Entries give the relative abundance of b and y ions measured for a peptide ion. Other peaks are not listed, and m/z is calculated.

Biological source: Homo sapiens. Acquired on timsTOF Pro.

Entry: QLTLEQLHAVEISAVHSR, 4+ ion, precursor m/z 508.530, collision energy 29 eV
1205.639:100 (y11+) / 399.210:91 (y3+) / 262.151:80 (y2+) / 1068.580:77 (y10+) / 499.275:67 (y9++) /
567.319:64 (b10++) / 569.315:60 (y5+) / 498.278:52 (y4+) / 656.347:51 (y6+) / 585.324:45 (b5+) /
997.543:40 (y9+) / 769.432:40 (y7+) / 603.323:26 (y11++)

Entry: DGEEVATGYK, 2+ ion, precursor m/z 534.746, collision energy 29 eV
767.393:100 (y7+) / 638.351:95 (y6+) / 367.198:64 (y3+) / 468.245:64 (y4+) / 539.282:56 (y5+) /
310.176:53 (y2+) / 302.098:43 (b3+) / 922.379:43 (b9+) / 896.436:38 (y8+) / 953.457:27 (y9+) /
431.141:26 (b4+) / 530.209:4 (b5+)

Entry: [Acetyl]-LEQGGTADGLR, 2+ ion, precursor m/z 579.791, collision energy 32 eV
460.251:100 (y4+) / 345.224:67 (y3+) / 288.203:22 (y2+) / 689.358:21 (y7+) / 814.358:19 (b8+) /
470.225:18 (b4+) / 874.438:16 (y9+) / 699.331:14 (b7+) / 984.463:13 (b10+) / 628.294:12 (b6+)

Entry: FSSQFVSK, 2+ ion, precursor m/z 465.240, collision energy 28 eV
480.282:100 (y4+) / 782.404:82 (y7+) / 234.145:78 (y2+) / 450.198:66 (b4+) / 608.340:58 (y5+) /
333.213:36 (y3+) / 695.372:36 (y6+)

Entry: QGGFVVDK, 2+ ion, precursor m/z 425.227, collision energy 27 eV
262.140:100 (y2+) / 460.277:70 (y4+) / 721.388:56 (y7+) / 361.208:53 (y3+) / 664.366:44 (y6+) /
390.177:31 (b4+) / 703.341:31 (b7+) / 607.345:24 (y5+)

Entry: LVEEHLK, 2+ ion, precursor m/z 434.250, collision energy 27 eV
655.341:100 (y5+) / 526.298:29 (y4+) / 397.256:19 (y3+) / 342.202:17 (b3+) / 754.409:12 (y6+)

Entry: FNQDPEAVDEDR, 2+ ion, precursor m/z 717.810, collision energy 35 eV
534.215:100 (y4+) / 262.119:85 (b2+) / 1045.443:71 (y9+) / 930.416:64 (y8+) / 802.337:49 (b7+) /
704.321:45 (y6+) / 505.204:42 (b4+) / 1173.502:36 (y10+) / 633.284:35 (y5+) / 833.364:34 (y7+)